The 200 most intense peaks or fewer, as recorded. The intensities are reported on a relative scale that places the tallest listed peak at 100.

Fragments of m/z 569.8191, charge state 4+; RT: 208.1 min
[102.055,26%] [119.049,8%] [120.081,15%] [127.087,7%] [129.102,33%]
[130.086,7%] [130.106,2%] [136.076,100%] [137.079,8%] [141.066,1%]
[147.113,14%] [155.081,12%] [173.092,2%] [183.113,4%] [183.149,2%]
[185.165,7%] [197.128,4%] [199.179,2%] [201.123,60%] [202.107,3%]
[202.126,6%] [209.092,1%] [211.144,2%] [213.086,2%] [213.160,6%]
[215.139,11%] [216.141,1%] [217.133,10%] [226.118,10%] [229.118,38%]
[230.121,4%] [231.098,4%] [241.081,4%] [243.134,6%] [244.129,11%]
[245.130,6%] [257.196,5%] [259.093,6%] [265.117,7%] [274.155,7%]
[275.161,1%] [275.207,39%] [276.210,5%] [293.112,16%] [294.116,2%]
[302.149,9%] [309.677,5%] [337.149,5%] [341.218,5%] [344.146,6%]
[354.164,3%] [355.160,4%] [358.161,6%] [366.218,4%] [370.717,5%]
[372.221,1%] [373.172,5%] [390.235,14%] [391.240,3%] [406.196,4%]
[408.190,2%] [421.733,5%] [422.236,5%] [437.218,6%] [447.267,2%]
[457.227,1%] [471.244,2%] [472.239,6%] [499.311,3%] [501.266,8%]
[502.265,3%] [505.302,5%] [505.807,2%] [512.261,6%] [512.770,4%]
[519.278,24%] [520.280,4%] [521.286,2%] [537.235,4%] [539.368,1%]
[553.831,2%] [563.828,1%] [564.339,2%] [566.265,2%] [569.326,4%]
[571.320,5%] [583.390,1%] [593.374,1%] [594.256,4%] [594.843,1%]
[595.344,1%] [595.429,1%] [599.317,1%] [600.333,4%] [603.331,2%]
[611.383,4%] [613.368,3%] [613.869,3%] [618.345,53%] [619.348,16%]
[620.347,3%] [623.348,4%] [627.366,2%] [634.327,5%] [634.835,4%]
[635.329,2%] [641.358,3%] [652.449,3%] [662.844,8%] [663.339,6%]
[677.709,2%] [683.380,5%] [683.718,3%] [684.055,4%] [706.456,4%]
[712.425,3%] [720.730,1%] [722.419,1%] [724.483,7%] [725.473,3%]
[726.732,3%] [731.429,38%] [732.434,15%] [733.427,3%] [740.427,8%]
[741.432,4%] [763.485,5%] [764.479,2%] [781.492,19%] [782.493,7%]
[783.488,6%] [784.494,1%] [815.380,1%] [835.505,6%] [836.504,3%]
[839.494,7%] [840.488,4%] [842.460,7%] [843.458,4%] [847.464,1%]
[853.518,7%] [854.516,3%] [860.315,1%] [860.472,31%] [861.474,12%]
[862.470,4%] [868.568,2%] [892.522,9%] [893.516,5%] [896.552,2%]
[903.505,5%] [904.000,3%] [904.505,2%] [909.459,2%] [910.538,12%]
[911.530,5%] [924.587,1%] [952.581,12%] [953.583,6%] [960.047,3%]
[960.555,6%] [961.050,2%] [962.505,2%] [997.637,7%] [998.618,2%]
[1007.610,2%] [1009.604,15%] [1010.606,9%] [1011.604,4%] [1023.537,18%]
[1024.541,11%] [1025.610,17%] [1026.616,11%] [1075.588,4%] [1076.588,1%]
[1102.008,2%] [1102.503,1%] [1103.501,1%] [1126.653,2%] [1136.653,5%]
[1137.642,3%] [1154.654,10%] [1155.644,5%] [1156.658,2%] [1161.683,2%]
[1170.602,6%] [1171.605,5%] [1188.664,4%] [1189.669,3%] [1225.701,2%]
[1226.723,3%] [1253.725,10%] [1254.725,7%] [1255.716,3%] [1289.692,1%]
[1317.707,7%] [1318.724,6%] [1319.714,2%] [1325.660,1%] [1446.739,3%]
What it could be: {"VEELLRVIGPFYEIVEDKK": "very high"}
PTMs: none; Elemental formula: C106H170N24O31; Cleavages seen: 16 of 18; Taxon: Homo sapiens; Neutral mass: 2275.247 Da; Order not shown by the fragments: V1-E2, L5-R6
Fragment assignments: y(1) = 147.113, y(2) = 275.207, y(3) = 390.235, y(4) = 519.278, y(5) = 618.345, y(5)^2 = 309.677, y(6) = 731.429, y(6)^2 = 366.218, y(7) = 860.472, y(8) = 1023.537, y(9) = 1170.602, y(10)^2 = 634.327, y(11)^2 = 662.844, y(15)^2 = 903.505, y(16)^2 = 960.047, y(17)^3 = 683.380, b(2) = 229.118, b(3) = 358.161, b(4) = 471.244, b(6) = 740.427, b(6)^2 = 370.717, b(7) = 839.494, b(8) = 952.581, b(9) = 1009.604, b(9)^2 = 505.302, b(10)^2 = 553.831, b(11) = 1253.725, b(11)^2 = 627.366, y(1)-H2O = 129.102, y(1)-NH3 = 130.086, y(2)-H2O = 257.196, y(3)-H2O = 372.221, y(4)-H2O = 501.266, y(5)-H2O = 600.333, y(7)-H2O = 842.460, y(7)-H2O^2 = 421.733, b(6)-H2O = 722.419, a(2) = 201.123, a(8) = 924.587, int(GP-CO) = 127.087, int(GP) = 155.081, int(VI-CO) = 185.165, int(VI) = 213.160, int(EL-CO) = 215.139, int(PF-CO) = 217.133, int(EE-CO) = 231.098, int(EE-H2O) = 241.081, int(EL) = 243.134, int(DK) = 244.129, int(PF) = 245.130, int(EE) = 259.093, int(YE-CO) = 265.117, int(YE) = 293.112, int(GPF) = 302.149, int(VED) = 344.146, int(EDK-H2O) = 355.160, int(EDK) = 373.172, int(YEI) = 406.196, int(PFY) = 408.190, int(IVED) = 457.227, int(VEDK) = 472.239, int(PFYE) = 537.235, imm(E) = 102.055, imm(F) = 120.081, imm(Y) = 136.076, y(1)-H2O+i = 130.106, imm(Y)+i = 137.079, a(2)+i = 202.126, int(EL-CO)+i = 216.141, b(2)+i = 230.121, y(2)+i = 276.210, int(YE)+i = 294.116, y(3)+i = 391.240, y(7)-H2O^2+i = 422.236, y(4)-H2O+i = 502.265, b(9)^2+i = 505.807, y(4)+i = 520.280, y(4)+2i = 521.286, y(5)+i = 619.348, y(5)+2i = 620.347, y(10)^2+i = 634.835, y(17)^3+i = 683.718, y(17)^3+2i = 684.055, y(6)+i = 732.434, b(6)+i = 741.432, y(7)-H2O+i = 843.458, y(7)+i = 861.474, y(7)+2i = 862.470, y(15)^2+i = 904.000, y(15)^2+2i = 904.505, b(8)+i = 953.583, y(16)^2+i = 960.555, y(16)^2+2i = 961.050, b(9)+i = 1010.606, b(9)+2i = 1011.604, y(8)+i = 1024.541, y(9)+i = 1171.605, b(11)+i = 1254.725

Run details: The sample derives from Homo sapiens. Experimental condition: method: Q Exactive, LC-MS/MS. Peptides were generated by digestion with trypsin. Fragmentation was carried out by HCD.